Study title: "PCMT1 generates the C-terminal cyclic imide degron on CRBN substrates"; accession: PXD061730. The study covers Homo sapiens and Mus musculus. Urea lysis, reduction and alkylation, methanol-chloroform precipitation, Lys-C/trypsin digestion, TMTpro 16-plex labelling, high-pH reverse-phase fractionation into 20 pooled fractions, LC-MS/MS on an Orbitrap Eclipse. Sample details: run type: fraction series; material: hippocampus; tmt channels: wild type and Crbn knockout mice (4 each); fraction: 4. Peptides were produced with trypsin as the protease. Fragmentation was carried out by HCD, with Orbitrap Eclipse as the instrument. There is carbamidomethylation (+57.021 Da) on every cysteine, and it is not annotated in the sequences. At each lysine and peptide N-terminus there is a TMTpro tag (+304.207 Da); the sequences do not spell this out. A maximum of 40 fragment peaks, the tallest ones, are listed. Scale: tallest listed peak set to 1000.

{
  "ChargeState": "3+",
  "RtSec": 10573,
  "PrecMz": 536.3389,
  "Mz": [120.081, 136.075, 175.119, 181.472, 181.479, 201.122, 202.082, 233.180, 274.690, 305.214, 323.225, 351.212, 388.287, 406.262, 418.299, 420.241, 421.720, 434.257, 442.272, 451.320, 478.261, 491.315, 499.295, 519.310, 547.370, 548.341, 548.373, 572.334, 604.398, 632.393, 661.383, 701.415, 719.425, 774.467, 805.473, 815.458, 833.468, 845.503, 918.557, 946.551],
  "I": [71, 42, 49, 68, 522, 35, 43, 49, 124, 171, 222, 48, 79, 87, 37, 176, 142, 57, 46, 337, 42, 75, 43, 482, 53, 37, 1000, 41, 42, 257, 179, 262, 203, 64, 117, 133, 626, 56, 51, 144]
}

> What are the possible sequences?
DVLSNLIPK
ID confidence: confident

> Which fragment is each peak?
201.122 = internal LS | 202.082 = internal SN | 274.690 = y2++ | 305.214 = cleaved tag | 420.241 = b1 | 451.320 = y1 | 491.315 = a2 | 519.310 = b2 | 548.373 = y2 | 604.398 = a3 | 632.393 = b3 | 701.415 = b4-H2O | 719.425 = b4 | 805.473 = a5 | 815.458 = b5-H2O | 833.468 = b5 | 918.557 = a6 | 946.551 = b6

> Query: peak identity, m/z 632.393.
Peak m/z 632.393 -> b3: the first 3 residues (DVL), charge 1+.

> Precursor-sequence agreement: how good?
That is an error of -0.1 ppm, since the calculated m/z is 536.3390.

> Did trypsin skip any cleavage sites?
No site was missed.